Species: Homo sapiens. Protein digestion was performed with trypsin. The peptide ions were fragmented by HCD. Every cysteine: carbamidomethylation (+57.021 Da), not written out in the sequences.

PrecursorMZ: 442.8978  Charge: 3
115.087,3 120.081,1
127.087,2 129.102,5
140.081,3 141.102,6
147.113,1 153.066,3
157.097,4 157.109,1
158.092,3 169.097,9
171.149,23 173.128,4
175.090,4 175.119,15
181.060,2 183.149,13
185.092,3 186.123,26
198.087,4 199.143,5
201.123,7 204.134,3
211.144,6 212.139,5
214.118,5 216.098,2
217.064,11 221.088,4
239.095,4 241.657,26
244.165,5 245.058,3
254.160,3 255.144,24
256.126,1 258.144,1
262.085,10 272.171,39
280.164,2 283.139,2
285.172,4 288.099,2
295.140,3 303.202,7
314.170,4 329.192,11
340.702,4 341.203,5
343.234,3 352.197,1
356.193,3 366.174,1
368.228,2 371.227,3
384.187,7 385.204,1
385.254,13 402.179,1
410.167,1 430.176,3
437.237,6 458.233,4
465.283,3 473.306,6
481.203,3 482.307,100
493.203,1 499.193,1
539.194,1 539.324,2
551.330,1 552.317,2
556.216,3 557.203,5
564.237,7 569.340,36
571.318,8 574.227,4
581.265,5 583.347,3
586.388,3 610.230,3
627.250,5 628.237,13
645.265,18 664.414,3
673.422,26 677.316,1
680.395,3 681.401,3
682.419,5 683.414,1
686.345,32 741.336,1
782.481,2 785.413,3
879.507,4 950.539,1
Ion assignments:
141.102  internal-PA-CO
157.097  internal-SP-CO
157.109  y(1)-H2O
158.092  y(1)-NH3
169.097  internal-PA
173.128  internal-LS-CO
175.119  y(1)
183.149  internal-PL-CO
185.092  internal-SP
198.087  b(2)-CH4SO
201.123  internal-LS
211.144  internal-PL
216.098  internal-ASG
241.657  y(4)(2+)
245.058  b(2)-NH3
254.160  y(2)-H2O
255.144  y(2)-NH3
262.085  b(2)
272.171  y(2)
283.139  internal-NPA
285.172  y(5)(2+)
295.140  b(3)-CH4SO
366.174  b(4)-CH4SO
368.228  y(3)-NH3
384.187  internal-PASGA
385.254  y(3)
402.179  a(4)
430.176  b(4)
465.283  y(4)-NH3
482.307  y(4)
499.193  b(5)-H2O
551.330  y(5)-H2O
552.317  y(5)-NH3
556.216  b(6)-H2O
557.203  b(6)-NH3
569.340  y(5)
574.227  b(6)
581.265  b(7)-CH4SO
627.250  b(7)-H2O
628.237  b(7)-NH3
645.265  b(7)
664.414  y(6)-H2O
682.419  y(6)
879.507  y(9)-H2O
950.539  y(10)-H2O
Peptide matches:
1. M[+15.9949]NPASGALSPLPR (0.99)
Formula: C56H95N17O18S
Monoisotopic mass: 1325.6762 Da
Precursor error: -3.5 ppm
Explained intensity: 60%
Bonds covered: 9 of 12
Protein's organism: Homo sapiens
Precursor neutral mass: 1325.672 Da